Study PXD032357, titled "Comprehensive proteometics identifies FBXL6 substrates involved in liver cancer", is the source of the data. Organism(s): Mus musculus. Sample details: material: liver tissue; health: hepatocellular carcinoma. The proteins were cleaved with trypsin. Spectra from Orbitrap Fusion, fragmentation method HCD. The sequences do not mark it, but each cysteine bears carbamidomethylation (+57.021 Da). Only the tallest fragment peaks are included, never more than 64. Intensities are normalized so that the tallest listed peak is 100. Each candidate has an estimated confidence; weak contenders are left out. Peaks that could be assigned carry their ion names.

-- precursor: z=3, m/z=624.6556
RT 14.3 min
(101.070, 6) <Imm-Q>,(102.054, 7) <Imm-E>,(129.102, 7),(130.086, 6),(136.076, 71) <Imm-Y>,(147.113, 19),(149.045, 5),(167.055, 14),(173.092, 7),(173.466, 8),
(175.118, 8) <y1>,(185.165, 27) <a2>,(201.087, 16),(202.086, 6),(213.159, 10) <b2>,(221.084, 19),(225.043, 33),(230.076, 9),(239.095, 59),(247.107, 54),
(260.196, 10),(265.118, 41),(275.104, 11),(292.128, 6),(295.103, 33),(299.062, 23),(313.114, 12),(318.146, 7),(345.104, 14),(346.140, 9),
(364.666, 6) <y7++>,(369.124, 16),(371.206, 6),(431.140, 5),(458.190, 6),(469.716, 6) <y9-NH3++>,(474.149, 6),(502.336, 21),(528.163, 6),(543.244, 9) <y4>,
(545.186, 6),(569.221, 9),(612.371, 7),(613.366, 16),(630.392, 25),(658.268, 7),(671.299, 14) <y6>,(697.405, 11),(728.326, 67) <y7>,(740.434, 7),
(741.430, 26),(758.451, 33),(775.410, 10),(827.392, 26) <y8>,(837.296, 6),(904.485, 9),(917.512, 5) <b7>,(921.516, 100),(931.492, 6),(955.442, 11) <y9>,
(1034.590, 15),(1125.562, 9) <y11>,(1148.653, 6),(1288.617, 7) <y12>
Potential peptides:
#1 LVEK(gg)YGLQVGGAACHR	confident, 99%
Monoisotopic mass: 1870.9472 Da; Mass error: -1.2 ppm; Matched intensity: 27%; Cleavages seen: 9 of 15; Neutral mass: 1870.945 Da; Order not fixed by the main ion series: L1-V2, E3-K4, G6-L7, G11-A12, A13-H15